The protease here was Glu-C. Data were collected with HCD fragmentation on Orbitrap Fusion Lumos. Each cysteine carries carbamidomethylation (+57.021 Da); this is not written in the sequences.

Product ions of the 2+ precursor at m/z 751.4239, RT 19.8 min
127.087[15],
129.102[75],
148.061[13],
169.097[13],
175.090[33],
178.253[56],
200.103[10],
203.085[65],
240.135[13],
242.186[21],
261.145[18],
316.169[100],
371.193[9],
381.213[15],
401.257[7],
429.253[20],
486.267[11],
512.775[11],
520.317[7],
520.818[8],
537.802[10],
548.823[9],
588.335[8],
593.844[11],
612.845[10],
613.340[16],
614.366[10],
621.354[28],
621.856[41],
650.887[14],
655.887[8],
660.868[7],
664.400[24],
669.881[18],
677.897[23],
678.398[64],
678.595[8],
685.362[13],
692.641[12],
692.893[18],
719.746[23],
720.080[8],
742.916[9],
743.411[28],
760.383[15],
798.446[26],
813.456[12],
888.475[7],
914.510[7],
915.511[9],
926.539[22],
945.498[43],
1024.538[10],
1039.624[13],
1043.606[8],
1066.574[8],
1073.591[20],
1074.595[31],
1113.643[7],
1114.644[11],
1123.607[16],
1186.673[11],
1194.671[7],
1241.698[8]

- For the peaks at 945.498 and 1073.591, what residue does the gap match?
  The observed gap, 128.093, agrees with the residue mass of lysine (K), 128.095.

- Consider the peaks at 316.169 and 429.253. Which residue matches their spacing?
  Taking the difference yields 113.084, in agreement with leucine or isoleucine (L/I), residue mass 113.084.

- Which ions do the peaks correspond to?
  y1 +E: 148.061
y2 +I: 261.145
y5 +KAQ: 588.335
y7 +GD: 760.383
y8 +K: 888.475
y9 +G: 945.498
y10 +K: 1073.591
y11 +L: 1186.673
y11++: 593.844
b2 +AM: 203.085
b3 +L: 316.169
b4 +L: 429.253
b6 +KG: 614.366
b9 +KGD: 914.510
b11 +KA: 1113.643
b12 +Q: 1241.698
b12++: 621.354
b13++ +I: 677.897
y3-H2O: 371.193
b12-NH3++: 612.845
a2: 175.090
a4: 401.257
precursor-NH3++: 742.916
internal AQ: 200.103
internal LK: 242.186
b12++ M+1: 621.856

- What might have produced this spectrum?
  AMLLKGKGDKAQIE (99%)

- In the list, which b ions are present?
  b2, b3, b4, b6, b9, b11, b12 and b13.

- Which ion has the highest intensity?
  The signal at m/z 316.169 is annotated b3: the first 3 residues (AML), charge 1+.